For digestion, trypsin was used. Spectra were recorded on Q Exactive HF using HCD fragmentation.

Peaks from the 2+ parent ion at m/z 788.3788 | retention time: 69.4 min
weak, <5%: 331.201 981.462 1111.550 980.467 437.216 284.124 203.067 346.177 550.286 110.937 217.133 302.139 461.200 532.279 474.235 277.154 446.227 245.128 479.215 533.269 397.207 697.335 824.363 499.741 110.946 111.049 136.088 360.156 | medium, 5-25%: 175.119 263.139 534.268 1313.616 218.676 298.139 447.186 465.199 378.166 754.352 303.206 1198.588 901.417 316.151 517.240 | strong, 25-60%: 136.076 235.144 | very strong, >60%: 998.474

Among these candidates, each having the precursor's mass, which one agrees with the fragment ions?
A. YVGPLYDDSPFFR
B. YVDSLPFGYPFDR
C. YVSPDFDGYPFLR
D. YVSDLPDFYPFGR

B - YVDSLPFGYPFDR. Matched b and y ions by option: 3 for A, 14 for B, 3 for C and 8 for D.

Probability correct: 0.99
Peak annotations: Y immonium 136.076; y1 175.119; DS internal 203.067; a2 235.144; b2-H2O 245.128; b2 263.139; DSL-H2O internal 298.139; DSL internal 316.151; b3-H2O 360.156; b3 378.166; y3 437.216; b4-H2O 447.186; b4 465.199; y8^2 499.741; y4-NH3 517.240; y4 534.268; y5 697.335; y6 754.352; y7 901.417; y8-H2O 980.467; y8-H2O isotope 981.462; y8 998.474; y9 1111.550; y10 1198.588; y11 1313.616